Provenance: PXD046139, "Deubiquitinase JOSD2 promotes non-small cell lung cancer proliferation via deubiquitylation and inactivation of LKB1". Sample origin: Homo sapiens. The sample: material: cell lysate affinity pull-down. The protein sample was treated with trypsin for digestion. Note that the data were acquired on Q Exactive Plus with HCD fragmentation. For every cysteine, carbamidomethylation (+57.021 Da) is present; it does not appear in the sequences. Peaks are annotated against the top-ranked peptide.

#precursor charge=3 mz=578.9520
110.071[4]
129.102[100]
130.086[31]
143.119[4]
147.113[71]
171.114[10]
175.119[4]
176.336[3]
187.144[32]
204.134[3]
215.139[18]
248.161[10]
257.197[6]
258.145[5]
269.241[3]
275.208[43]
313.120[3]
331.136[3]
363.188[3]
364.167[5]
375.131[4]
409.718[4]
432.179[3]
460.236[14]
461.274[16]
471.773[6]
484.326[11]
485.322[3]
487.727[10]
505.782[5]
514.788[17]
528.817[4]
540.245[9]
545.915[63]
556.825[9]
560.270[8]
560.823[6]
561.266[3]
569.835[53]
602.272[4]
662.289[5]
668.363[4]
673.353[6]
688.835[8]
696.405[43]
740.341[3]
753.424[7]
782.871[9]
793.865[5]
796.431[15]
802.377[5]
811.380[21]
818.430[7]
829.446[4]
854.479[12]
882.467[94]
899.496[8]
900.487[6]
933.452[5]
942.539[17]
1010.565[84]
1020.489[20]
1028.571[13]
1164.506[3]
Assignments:
147.113,y1
363.188,y3
460.236,y4
818.430,y7
409.718,y7^2
933.452,y8
1020.489,y9
688.835,y12^2
782.871,y14^2
811.380,y15^2
171.114,b2
258.145,b3
602.272,b6
129.102,y1-H2O
130.086,y1-NH3
802.377,y15-H2O^2
143.119,a2
Sequences that fit: {"IGSTENISN[+0.9840]TKEPSEK": "99%"}
Elemental formula: C71H119N19O31; Precursor mass error: +1.3 ppm; Backbone bonds with an ion: 11 of 15; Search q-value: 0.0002; From protein: E3 ubiquitin-protein ligase RBBP6 (RBBP6, Q7Z6E9); Residues: 1219-1234; Organism: Homo sapiens; Neutral mass: 1733.834 Da; Order not fixed by the main ion series: E5-N6, T10-E12, S14-E15